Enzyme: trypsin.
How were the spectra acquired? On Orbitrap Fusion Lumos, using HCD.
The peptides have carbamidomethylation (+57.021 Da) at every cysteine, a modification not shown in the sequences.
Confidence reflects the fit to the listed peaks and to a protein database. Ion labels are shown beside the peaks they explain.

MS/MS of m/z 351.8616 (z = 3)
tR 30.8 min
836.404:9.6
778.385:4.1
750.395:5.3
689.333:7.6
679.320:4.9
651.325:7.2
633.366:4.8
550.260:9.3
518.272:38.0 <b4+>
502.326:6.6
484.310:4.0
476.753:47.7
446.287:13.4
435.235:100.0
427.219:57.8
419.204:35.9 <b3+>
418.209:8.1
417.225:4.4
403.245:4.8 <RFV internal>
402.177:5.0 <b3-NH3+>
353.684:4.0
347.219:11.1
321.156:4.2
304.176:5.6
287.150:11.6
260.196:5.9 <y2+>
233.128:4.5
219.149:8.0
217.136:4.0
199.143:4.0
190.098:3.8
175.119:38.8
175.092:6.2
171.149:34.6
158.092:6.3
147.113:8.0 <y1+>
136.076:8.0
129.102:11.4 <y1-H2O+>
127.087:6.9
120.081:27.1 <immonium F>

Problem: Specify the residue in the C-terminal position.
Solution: Lysine, symbol K.

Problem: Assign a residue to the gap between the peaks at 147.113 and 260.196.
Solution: It works out to 113.083, which fits leucine or isoleucine (L/I) (residue mass 113.084).

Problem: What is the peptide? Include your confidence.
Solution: {"DRFVEFLK": "95%"}